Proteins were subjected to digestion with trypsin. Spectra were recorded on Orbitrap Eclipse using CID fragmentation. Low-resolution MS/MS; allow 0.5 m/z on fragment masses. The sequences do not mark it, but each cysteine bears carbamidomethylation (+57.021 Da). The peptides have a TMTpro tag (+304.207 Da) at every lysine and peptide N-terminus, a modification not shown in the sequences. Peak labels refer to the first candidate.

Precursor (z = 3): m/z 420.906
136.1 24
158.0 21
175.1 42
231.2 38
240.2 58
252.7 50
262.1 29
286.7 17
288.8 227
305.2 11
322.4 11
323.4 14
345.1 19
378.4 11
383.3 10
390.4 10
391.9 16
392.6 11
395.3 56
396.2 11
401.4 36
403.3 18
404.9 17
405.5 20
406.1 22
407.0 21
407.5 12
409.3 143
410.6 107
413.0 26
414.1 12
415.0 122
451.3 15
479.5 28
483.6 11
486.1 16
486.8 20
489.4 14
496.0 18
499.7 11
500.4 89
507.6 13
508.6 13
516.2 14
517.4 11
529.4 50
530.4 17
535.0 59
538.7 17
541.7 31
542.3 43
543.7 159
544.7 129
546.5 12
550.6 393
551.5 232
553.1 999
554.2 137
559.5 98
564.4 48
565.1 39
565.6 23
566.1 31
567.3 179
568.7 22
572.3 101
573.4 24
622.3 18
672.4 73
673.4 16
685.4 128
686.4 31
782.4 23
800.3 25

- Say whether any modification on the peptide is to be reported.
  No, none to report.

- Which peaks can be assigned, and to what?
  136.1 → immonium Y
175.1 → y1
262.1 → y2
288.8 → b2++
409.3 → y3
415.0 → p-H2O+++
500.4 → b5++
543.7 → b6++
559.5 → b2-NH3
572.3 → y4
573.4 → y4 isotope
685.4 → y5
686.4 → y5 isotope
800.3 → y6

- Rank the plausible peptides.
  RDLYFSR
Certainty: confident

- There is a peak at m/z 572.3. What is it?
  m/z 572.3, ion y4, the last 4 residues (YFSR), charge 1+.